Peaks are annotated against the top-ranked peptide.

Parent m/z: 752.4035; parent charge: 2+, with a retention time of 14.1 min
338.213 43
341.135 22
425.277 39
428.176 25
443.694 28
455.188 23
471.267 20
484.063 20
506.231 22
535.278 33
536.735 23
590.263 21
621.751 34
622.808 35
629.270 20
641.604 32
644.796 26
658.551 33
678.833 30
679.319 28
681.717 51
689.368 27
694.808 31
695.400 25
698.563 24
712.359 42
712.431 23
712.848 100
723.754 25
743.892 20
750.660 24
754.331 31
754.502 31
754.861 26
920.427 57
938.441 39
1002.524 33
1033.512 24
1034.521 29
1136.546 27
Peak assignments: y8 = 920.427, y9 +L = 1033.512, b6 = 712.431, y11-H2O^2+ = 622.808, b6-NH3 = 695.400, precursor-NH3^2+ = 743.892, y9 M+1 = 1034.521
Top hit: KLQTLQSENSSLR
ID confidence: 0.90
PTMs: none
Formula: C62H110N20O23
Precursor mass error: -8.5 ppm
Explained intensity: 17%
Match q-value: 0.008
Taxon: Rattus norvegicus
Order taken from the database: K1-T4, S7-R13

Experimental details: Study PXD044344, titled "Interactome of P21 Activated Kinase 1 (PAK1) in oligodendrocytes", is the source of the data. Sample organism: Rattus norvegicus. Sample conditions: material: primary oligodendrocyte culture cells; treatment: anti-PAK1 immunoprecipitation; time: 4 days in vitro; extract: PAK1 immunoprecipitate, in-gel trypsin digest. Proteolytic enzyme: trypsin. Measurements were performed with timsTOF Pro as the instrument.